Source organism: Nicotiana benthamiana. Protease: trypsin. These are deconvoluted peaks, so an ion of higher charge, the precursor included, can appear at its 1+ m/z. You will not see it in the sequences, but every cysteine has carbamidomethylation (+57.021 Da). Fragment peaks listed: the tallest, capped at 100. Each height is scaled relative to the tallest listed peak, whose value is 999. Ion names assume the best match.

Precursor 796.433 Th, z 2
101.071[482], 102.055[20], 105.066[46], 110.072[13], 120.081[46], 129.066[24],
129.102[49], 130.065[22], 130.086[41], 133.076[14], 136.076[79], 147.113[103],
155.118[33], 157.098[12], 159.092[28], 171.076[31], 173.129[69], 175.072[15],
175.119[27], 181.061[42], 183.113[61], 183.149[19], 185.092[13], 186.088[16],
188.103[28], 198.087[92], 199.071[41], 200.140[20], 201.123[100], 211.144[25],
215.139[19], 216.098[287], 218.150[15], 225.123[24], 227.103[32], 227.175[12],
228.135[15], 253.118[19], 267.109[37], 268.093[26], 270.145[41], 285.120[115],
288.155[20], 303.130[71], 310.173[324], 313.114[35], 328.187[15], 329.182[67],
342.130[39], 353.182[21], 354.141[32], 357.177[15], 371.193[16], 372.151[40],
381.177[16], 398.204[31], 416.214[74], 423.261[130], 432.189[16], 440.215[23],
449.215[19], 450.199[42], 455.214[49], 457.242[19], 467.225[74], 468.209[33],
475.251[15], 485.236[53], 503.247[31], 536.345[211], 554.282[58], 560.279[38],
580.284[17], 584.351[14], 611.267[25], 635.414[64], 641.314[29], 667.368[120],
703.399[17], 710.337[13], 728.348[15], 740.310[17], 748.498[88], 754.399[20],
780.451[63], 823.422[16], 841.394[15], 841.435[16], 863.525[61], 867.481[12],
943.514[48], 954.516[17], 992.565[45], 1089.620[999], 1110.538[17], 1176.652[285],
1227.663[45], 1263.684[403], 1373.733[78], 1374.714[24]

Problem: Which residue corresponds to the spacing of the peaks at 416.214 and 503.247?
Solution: The two peaks differ by 87.033; this matches serine (S), residue mass 87.032.

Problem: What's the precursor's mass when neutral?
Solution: A neutral mass of 1590.851 Da follows from (m/z − 1.00728) × 2.

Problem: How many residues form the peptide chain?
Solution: It contains 14 residues.

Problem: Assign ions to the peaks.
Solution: y1 +K (147.113); y2 +Y (310.173); y3 +L (423.261); y4 +L (536.345); y5 +V (635.414); y6 +L (748.498); y7 +D (863.525); y8 +E (992.565); y9 +P (1089.620); y10 +S (1176.652); y11 +S (1263.684); b2 +LS (201.123); b3 +Q (329.182); b4 +S (416.214); b5 +S (503.247); y1-H2O (129.102); y1-NH3 (130.086); y12-H2O (1373.733); y12-NH3 (1374.714); b2-H2O (183.113); b4-H2O (398.204); b5-H2O (485.236); a2 (173.129); a5 (475.251); internal SP-CO (157.098); internal SS (175.072); internal SP (185.092); internal SQ-CO (188.103); internal SQ-H2O (198.087); internal SQ (216.098); internal PE (227.103); internal LL (227.175); internal SQS-H2O (285.120); internal SQS (303.130); internal DLV (328.187); internal PED (342.130); internal PEDL (455.214); internal PEDLV (554.282); internal PEDLVL (667.368); imm. Q (101.071); imm. E (102.055); imm. Y (136.076)

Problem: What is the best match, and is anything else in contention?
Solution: LSQSSPEDLVLLYK (0.99)

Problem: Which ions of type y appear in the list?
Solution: y1, y2, y3, y4, y5, y6, y7, y8, y9, y10 and y11.

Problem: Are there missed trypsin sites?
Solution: No, none.

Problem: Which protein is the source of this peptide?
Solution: Uncharacterized protein LOC104218945 (LOC104218945, A0A1U7VZQ7, Nicotiana sylvestris), residues 513 to 526; number of other genes with the same peptide: 3.

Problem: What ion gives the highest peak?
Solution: The identity of the m/z 1089.620 peak is y9: the last 9 residues (PEDLVLLYK), charge 1+.